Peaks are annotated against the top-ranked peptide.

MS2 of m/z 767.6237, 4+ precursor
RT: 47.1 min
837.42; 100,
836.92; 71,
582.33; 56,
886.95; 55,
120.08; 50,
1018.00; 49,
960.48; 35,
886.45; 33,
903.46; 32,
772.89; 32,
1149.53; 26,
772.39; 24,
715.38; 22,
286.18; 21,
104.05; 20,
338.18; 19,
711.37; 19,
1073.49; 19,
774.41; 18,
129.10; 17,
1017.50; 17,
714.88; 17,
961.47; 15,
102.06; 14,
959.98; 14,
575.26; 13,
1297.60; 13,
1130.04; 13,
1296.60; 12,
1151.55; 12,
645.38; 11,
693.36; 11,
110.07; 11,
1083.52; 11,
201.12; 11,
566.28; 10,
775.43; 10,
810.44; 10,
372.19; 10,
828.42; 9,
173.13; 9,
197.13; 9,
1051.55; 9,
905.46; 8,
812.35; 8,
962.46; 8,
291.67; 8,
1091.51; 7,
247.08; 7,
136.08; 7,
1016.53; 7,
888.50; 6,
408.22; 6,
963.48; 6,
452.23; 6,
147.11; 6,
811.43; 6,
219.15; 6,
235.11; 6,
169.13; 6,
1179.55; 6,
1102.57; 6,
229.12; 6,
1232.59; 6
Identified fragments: 147.11: y1, 372.19: y4, 582.33: y6, 291.67: y6 2+, 711.37: y7, 810.44: y8, 714.88: y13 2+, 772.39: y14 2+, 836.92: y15 2+, 886.45: y16 2+, 959.98: y17 2+, 1017.50: y18 2+, 201.12: b2, 338.18: b3, 645.38: b6, 774.41: b7, 903.46: b8, 452.23: b8 2+, 1149.53: b10, 575.26: b10 2+, 1296.60: b11, 129.10: y1-H2O, 693.36: y7-H2O, 173.13: a2, 229.12: internal VE, 235.11: internal YA, 247.08: internal MD, 566.28: internal PPLEE, 102.06: Imm-E, 104.05: Imm-M, 110.07: Imm-H, 120.08: Imm-F, 136.08: Imm-Y, 715.38: y13 2+ isotope, 772.89: y14 2+ isotope, 837.42: y15 2+ isotope, 886.95: y16 2+ isotope, 1297.60: b11 isotope
Sequences that fit: {"TVHPPLEEMDFVEDYARDLVEPLN[-17.0265]GAK": 0.70}
Observed mass: 3066.466 Da

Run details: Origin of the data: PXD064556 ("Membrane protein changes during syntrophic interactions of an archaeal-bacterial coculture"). Species listed for the study: Nitratidesulfovibrio vulgaris str. Hildenborough and Methanococcus maripaludis S2. Recorded for this sample: treatment: monoculture; material: whole cells; medium: CCMA medium, anaerobic, 37 °C; time: stationary phase. Enzyme: trypsin. Instrument and fragmentation method: Orbitrap Exploris 480, HCD.